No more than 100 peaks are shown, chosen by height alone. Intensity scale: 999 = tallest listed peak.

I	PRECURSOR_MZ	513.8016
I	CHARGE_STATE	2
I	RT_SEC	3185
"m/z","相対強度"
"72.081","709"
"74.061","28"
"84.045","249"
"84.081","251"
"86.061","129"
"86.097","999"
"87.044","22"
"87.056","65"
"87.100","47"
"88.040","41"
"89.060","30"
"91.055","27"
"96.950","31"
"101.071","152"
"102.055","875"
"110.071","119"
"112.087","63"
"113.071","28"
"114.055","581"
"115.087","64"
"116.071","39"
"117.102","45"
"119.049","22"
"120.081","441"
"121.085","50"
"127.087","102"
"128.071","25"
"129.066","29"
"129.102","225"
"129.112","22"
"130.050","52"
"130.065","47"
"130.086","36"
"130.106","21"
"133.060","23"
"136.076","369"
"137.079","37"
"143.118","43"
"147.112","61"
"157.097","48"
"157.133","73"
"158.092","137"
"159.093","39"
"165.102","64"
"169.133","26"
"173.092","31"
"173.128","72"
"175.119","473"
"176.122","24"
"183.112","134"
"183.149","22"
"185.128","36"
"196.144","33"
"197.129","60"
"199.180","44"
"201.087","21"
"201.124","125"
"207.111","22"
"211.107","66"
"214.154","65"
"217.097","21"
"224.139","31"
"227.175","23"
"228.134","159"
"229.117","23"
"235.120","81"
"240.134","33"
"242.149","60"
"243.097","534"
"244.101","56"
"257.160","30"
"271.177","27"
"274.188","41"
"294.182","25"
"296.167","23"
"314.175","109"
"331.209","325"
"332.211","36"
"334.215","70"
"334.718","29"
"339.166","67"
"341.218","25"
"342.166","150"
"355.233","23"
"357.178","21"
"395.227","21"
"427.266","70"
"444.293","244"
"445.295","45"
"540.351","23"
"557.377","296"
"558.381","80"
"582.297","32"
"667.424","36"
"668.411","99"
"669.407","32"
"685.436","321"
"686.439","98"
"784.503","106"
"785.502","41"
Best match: (ac)-AEVQLLGVR
Chance of being right: 99%
Precursor mass error: +1.7 ppm; Bonds covered: 8 of 8; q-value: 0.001; Neutral mass: 1025.589 Da
Ions assigned: 175.119 is y1 | 274.188 is y2 | 331.209 is y3 | 444.293 is y4 | 557.377 is y5 | 685.436 is y6 | 784.503 is y7 | 114.055 is b1 | 243.097 is b2 | 342.166 is b3 | 158.092 is y1-NH3 | 257.160 is y2-NH3 | 427.266 is y4-NH3 | 540.351 is y5-NH3 | 668.411 is y6-NH3 | 86.061 is a1 | 129.102 is int(GV-CO) | 157.097 is int(GV) | 199.180 is int(LL-CO) | 201.124 is int(EV-CO) | 211.107 is int(EV-H2O) | 214.154 is int(QL-CO) | 227.175 is int(LL) | 228.134 is int(VQ) | 229.117 is int(EV) | 242.149 is int(QL) | 339.166 is int(EVQ-H2O) | 341.218 is int(VQL) | 355.233 is int(QLL) | 357.178 is int(EVQ) | 72.081 is immonium V | 84.045 is immonium E-H2O | 86.097 is immonium L/I | 101.071 is immonium Q | 102.055 is immonium E | 112.087 is immonium R-NH3 | 129.112 is immonium R | 87.100 is immonium L/I iso1 | 176.122 is y1 iso1 | 244.101 is b2 iso1 | 332.211 is y3 iso1 | 445.295 is y4 iso1 | 558.381 is y5 iso1 | 686.439 is y6 iso1 | 785.502 is y7 iso1

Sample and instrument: Proteolytic enzyme: trypsin. Fragmentation: HCD.